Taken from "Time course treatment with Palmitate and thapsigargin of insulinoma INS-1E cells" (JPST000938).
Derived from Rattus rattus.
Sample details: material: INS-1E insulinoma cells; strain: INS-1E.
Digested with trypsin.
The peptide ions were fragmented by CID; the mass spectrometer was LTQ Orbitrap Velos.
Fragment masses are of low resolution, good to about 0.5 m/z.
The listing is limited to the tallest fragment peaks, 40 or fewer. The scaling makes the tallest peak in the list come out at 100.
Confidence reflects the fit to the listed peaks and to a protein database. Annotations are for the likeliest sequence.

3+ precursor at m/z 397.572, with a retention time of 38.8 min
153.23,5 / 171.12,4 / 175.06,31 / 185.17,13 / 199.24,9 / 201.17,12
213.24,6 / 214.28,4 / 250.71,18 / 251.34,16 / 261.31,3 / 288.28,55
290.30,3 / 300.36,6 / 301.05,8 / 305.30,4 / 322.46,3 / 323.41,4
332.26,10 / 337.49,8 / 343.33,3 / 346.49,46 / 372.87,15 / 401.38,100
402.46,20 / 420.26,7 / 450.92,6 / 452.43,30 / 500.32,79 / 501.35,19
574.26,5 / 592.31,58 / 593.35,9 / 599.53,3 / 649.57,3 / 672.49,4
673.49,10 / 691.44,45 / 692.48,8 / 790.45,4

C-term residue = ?
That is arginine (R).

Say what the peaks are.
175.06 y_1, 288.28 y_2, 401.38 y_3, 201.17 y_3++, 500.32 y_4, 250.71 y_4++, 599.53 y_5, 300.36 y_5++, 420.26 b_1, 592.31 b_3, 691.44 b_4, 346.49 b_4++, 790.45 b_5, 452.43 b_6++, 574.26 b_3-H2O, 337.49 b_4-H2O++, 402.46 y_3 13C, 501.35 y_4 13C, 593.35 b_3 13C, 692.48 b_4 13C

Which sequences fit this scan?
(itraq8)-DGDVVILR [high]

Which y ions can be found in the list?
y1, y2, y3, y4 and y5.